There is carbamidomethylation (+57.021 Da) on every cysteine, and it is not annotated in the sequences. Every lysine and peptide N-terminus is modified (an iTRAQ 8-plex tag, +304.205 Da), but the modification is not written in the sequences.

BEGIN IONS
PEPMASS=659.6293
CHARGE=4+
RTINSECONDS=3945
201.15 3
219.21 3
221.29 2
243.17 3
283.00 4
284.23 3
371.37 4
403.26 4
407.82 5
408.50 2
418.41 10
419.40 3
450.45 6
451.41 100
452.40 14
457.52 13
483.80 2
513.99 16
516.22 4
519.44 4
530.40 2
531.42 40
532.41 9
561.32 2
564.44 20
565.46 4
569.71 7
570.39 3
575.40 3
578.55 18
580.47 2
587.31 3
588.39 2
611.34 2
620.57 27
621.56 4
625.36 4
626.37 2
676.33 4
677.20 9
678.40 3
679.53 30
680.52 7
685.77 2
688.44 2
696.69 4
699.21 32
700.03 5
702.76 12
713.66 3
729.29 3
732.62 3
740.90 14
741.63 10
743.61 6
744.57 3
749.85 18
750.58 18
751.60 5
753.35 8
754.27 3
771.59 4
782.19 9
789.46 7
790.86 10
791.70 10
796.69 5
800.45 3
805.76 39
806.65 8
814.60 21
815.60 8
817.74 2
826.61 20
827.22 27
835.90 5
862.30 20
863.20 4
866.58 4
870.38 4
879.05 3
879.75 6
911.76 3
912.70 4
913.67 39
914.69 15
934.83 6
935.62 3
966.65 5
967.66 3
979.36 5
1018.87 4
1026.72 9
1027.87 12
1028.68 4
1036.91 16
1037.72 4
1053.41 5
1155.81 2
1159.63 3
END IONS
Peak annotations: 451.41 [y1 +K], 564.44 [y2 +I], 679.53 [y3 +D], 750.58 [y4 +A], 966.65 [y6 +SE], 620.57 [y9++ +TTA], 677.20 [y10++ +L], 805.76 [y12++ +EQ], 862.30 [y13++ +L], 418.41 [b1 +L], 531.42 [b2 +L], 743.61 [b4 +PD], 814.60 [b5 +A], 913.67 [b6 +V], 457.52 [b6++], 1026.72 [b7 +L], 513.99 [b7++], 1155.81 [b8 +E], 578.55 [b8++], 699.21 [b10++ +QL], 749.85 [b11++ +T], 1036.91 [b17++], 826.61 [b13-H2O++], 1027.87 [b17-H2O++], 419.40 [b1 iso1], 452.40 [y1 iso1], 532.41 [b2 iso1], 565.46 [y2 iso1], 680.52 [y3 iso1], 744.57 [b4 iso1], 751.60 [y4 iso1], 815.60 [b5 iso1], 914.69 [b6 iso1], 967.66 [y6 iso1]
Ranking:
* LLPDAVLEQLTTASEADIK (prob. 99%)
Molecular formula: C103[13C]14H199N27[15N]2O38
Calculated mass: 2634.4941 Da
Precursor mass error: -2.3 ppm
Explained intensity: 66%

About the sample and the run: Sample species: Rattus rattus. Conditions of this sample: material: INS-1E insulinoma cells; strain: INS-1E. The peptides result from digestion with trypsin. Which instrument and fragmentation? LTQ Orbitrap Velos and CID. The fragment scans are low resolution (about ±0.5 m/z).